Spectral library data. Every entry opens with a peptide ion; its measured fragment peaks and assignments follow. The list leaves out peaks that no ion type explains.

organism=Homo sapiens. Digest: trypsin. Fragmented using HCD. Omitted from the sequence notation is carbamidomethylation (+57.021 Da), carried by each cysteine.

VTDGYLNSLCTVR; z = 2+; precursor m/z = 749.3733
136.076 (6133)(Imm-Y) 173.056 (892)(DG internal) 173.128 (3633)(a2) 175.119 (2908)(y1)
183.113 (818)(b2-H2O) 201.123 (2448)(b2) 217.082 (1345)(TD internal) 274.104 (1987)(TDG internal)
298.139 (894)(b3-H2O) 336.120 (1295)(DGY internal) 373.171 (1112)(b4) 375.236 (881)(y3)
437.168 (1293)(TDGY internal) 518.229 (815)(b5-H2O) 535.268 (2690)(y4) 648.351 (1725)(y5)
735.380 (4133)(y6) 832.406 (1124)(y7-NH3) 849.424 (10000)(y7) 945.495 (1337)(y8-NH3)
962.506 (9434)(y8) 1107.547 (1105)(y9-H2O) 1125.578 (2197)(y9) 1182.600 (2932)(y10)
1297.615 (5454)(y11)
How sure: 99%

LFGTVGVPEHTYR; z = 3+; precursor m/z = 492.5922
110.071 (927)(Imm-H) 120.081 (10000)(Imm-F) 136.076 (2178)(Imm-Y) 173.130 (500)(TV-CO internal)
175.119 (771)(y1) 201.124 (392)(TV internal) 233.165 (4976)(a2) 261.160 (2032)(b2)
288.649 (444)(y4²⁺) 315.167 (928)(GTVG internal) 401.694 (2023)(y6²⁺) 439.231 (714)(y3)
576.290 (1185)(y4) 705.333 (660)(y5) 802.385 (5723)(y6) 958.474 (1503)(y8)
How sure: 99%

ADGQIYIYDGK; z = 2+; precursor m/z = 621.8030
129.103 (3848)(y1-H2O) 136.076 (5649)(Imm-Y) 147.114 (1680)(y1) 186.088 (6167)(GQ internal)
187.071 (6818)(b2) 204.133 (9127)(y2) 226.085 (1610)(b3-H2O) 244.092 (2605)(b3)
277.155 (4487)(IY internal) 319.162 (4978)(y3) 354.143 (2546)(b4-H2O) 372.151 (4467)(b4)
482.223 (9388)(y4) 595.308 (5930)(y5) 758.372 (10000)(y6) 871.457 (4497)(y7)
How sure: 99%

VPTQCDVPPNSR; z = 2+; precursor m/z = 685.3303
175.119 (1615)(y1) 197.129 (1549)(b2) 570.299 (10000)(y5) 669.367 (4000)(y6)
676.320 (1520)(prec-H2O²⁺) 784.393 (2408)(y7) 944.421 (3379)(y8) 1072.490 (1427)(y9)
1173.527 (3307)(y10)
How sure: 99%

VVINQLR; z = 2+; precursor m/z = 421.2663
158.092 (272)(y1-NH3) 171.149 (7114)(a2) 175.119 (1396)(y1) 199.144 (1949)(b2)
200.145 (147)(b2 M+1) 228.134 (264)(IN internal) 243.108 (518)(NQ internal) 271.176 (203)(y2-NH3)
288.204 (336)(y2) 356.193 (660)(INQ internal) 399.235 (268)(y3-NH3) 416.261 (547)(y3)
469.277 (108)(INQL internal) 513.278 (632)(y4-NH3) 530.304 (3875)(y4) 626.362 (485)(y5-NH3)
643.388 (10000)(y5) 742.458 (2020)(y6)
How sure: 99%

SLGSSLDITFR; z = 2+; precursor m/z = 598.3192
120.081 (9482)(Imm-F) 127.050 (1620)(GS-H2O internal) 145.060 (742)(GS internal) 173.128 (10000)(a2)
175.119 (2167)(y1) 187.145 (946)(IT-CO internal) 201.124 (2849)(b2) 215.140 (692)(IT internal)
322.188 (520)(y2) 423.237 (740)(y3) 536.318 (1935)(y4) 651.341 (1591)(y5)
851.462 (1118)(y7) 995.513 (6069)(y9)
How sure: 99%